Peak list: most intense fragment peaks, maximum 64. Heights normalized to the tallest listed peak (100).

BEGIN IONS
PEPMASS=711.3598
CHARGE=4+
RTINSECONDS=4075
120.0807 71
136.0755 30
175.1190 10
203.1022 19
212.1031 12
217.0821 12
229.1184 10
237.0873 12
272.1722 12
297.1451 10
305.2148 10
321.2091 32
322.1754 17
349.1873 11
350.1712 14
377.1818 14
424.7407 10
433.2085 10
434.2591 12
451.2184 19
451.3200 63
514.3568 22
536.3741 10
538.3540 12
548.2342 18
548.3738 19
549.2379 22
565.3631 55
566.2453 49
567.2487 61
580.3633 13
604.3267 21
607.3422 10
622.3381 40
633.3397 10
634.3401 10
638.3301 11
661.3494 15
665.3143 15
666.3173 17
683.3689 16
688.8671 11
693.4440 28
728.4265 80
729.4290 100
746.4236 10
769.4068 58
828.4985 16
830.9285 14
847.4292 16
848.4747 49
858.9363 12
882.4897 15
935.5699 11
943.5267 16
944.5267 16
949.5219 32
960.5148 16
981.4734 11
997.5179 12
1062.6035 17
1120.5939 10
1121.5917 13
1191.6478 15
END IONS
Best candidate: (tmtpro)-ESTFLDEGPNEQEITPLQHTPR
Confidence in the match: firm, 99%
PTMs: a TMTpro tag on the N-terminus
Calculated monoisotopic mass: 2841.4106 Da
Cleavages seen: 12 of 21
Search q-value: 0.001
Peak annotations: 120.08 is imm(F) | 175.12 is y1 | 272.17 is y2 | 305.21 is cleaved tag | 424.74 is y7²⁺ | 434.26 is b1 | 604.33 is b3-H2O | 622.34 is b3 | 769.41 is b4 | 848.47 is y7 | 858.94 is y15²⁺ | 882.49 is b5 | 949.52 is y8 | 997.52 is b6 | 1062.60 is y9 | 1191.65 is y10

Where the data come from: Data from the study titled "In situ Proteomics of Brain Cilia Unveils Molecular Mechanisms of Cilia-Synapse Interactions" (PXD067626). The sample originates from Mus musculus. The sample: extract: streptavidin-enriched biotinylated proteins; fraction: fraction 3. Cleaved with trypsin. These are HCD spectra.